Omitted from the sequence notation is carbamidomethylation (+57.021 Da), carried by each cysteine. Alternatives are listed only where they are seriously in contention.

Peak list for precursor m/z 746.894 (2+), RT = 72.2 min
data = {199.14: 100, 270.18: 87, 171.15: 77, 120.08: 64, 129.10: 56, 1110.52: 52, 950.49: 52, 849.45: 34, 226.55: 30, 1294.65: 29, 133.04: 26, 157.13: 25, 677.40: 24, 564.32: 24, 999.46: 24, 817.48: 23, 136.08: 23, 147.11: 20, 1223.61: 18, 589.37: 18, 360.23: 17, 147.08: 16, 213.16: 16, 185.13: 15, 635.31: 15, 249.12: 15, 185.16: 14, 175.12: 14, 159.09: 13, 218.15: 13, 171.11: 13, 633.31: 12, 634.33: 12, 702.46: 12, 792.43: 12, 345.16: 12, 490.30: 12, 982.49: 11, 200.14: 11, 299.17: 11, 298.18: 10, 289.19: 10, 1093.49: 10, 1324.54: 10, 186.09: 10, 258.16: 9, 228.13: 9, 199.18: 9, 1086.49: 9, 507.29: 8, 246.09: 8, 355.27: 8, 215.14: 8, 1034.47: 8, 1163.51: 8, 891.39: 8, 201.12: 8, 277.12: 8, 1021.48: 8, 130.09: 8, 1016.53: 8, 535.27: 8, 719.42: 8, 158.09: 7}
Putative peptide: VVALCTGDLGFAAAK
Chance of being right: 99%
Other contenders: none
PTMs: only the fixed ones
Chemical formula: C66H109N17O20S
Intensity explained: 65%
Bond coverage: 13 of 14
Protein match: Serine--tRNA ligase (serS, H9U9M1)
Residues: 320-334
Species: Fervidobacterium pennivorans
Residues the ladder does not order: none
Ions assigned: 199.14 [b2] | 270.18 [b3] | 171.15 [a2] | 120.08 [immonium F] | 129.10 [y1-H2O] | 1110.52 [y11] | 950.49 [y10] | 849.45 [y9] | 1294.65 [y13] | 133.04 [immonium C(cam)] | 157.13 [AL-CO internal] | 677.40 [y7] | 564.32 [y6] | 147.11 [y1] | 1223.61 [y12] | 360.23 [y4] | 185.13 [AL internal] | 218.15 [y2] | 171.11 [VA internal] | 792.43 [y8] | 345.16 [ALC internal] | 200.14 [y2-H2O] | 289.19 [y3] | 1093.49 [y11-NH3] | 507.29 [y5] | 201.12 [y2-NH3] | 130.09 [y1-NH3]

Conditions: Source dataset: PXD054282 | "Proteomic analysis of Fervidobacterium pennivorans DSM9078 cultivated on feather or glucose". This sample is of Fervidobacterium pennivorans DSM 9078 origin. Sample details: strain: DSM 9078; genome: CP003260. The sample was digested using trypsin. Spectrometer: Orbitrap Exploris 480.